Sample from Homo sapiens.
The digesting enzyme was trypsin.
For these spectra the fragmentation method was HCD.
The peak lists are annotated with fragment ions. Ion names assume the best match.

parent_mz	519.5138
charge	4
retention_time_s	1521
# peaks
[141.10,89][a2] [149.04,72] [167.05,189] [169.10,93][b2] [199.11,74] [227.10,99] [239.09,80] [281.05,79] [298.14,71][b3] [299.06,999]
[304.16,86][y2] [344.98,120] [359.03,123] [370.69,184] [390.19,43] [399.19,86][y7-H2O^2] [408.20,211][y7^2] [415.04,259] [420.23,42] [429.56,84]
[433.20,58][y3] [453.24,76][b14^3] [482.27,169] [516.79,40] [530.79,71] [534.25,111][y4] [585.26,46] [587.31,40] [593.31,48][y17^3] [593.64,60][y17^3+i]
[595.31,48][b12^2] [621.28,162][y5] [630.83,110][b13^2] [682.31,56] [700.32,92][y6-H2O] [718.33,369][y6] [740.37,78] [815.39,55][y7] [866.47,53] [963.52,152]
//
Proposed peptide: APEPPKTDKPGAAPPSTEER (prob. 90%)
Chemical formula: C89H143N25O32 | Source protein: Mediator of RNA polymerase II transcription subunit 12 (MED12, Q93074) | Neutral mass: 2074.026 Da | Stretches of unproven order: A1-P2, P4-A12, E19-R20